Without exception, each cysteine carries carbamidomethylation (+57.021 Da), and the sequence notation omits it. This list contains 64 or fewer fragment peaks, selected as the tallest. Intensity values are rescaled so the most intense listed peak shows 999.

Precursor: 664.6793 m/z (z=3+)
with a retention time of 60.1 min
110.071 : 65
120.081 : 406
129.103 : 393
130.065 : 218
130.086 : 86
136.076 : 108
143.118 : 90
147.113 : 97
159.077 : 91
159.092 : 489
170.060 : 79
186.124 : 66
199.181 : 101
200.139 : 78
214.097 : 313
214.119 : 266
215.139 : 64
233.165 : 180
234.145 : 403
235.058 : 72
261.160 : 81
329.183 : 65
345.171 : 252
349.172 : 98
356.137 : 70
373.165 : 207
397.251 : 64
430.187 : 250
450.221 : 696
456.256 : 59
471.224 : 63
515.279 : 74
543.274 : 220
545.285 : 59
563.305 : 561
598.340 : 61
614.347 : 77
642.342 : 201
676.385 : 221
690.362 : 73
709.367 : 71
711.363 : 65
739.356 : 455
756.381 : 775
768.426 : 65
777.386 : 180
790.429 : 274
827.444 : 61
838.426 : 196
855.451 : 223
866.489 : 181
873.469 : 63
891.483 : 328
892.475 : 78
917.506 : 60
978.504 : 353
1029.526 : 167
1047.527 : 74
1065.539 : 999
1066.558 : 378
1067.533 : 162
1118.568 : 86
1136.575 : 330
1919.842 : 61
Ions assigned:
| m/z | ion |
|---|---|
| 147.113 | y1 +K |
| 234.145 | y2 +S |
| 349.172 | y3 +D |
| 450.221 | y4 +T |
| 563.305 | y5 +L |
| 676.385 | y6 +L |
| 790.429 | y7 +N |
| 891.483 | y8 +T |
| 978.504 | y9 +S |
| 1065.539 | y10 +S |
| 1136.575 | y11 +A |
| 373.165 | b2 +WW |
| 430.187 | b3 +G |
| 543.274 | b4 +I |
| 642.342 | b5 +V |
| 756.381 | b6 +N |
| 855.451 | b7 +V |
| 129.103 | y1-H2O |
| 130.086 | y1-NH3 |
| 545.285 | y5-H2O |
| 873.469 | y8-H2O |
| 1047.527 | y10-H2O |
| 1118.568 | y11-H2O |
| 739.356 | b6-NH3 |
| 838.426 | b7-NH3 |
| 345.171 | a2 |
| 515.279 | a4 |
| 614.347 | a5 |
| 159.077 | AS internal |
| 186.124 | VN-CO internal |
| 214.119 | VN internal |
| 215.139 | LT internal |
| 329.183 | TNL internal |
| 159.092 | immonium W |
Best match: WWGIVNVASSTNLLTDSK via the M+1 peak, 0.90
Explained intensity: 71%; From protein: Proto-oncogene Wnt-1 (WNT1, P04628); Protein positions: 34-51; Organism: Homo sapiens; Observed mass: 1991.016 Da (M+1 peak); Order not fixed by the main ion series: none

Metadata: The sample is from Homo sapiens. The proteins had been digested by trypsin. How were the ions fragmented? By HCD.